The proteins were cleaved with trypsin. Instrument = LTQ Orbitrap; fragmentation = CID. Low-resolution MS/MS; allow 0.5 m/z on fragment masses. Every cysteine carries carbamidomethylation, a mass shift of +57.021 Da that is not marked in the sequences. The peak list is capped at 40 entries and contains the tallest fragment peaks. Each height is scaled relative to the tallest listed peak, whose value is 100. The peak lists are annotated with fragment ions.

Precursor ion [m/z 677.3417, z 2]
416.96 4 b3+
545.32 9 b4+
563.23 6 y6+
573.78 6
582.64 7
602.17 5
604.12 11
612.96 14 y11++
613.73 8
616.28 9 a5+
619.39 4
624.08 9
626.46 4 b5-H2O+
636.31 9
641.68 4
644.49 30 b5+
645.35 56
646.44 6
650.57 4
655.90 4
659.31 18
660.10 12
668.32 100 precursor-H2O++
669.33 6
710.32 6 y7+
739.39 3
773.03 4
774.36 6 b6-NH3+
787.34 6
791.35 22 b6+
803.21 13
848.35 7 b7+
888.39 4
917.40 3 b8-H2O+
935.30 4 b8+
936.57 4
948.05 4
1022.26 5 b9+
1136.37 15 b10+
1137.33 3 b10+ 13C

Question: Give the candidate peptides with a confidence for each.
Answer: ERMQVFGSSNKA, fairly high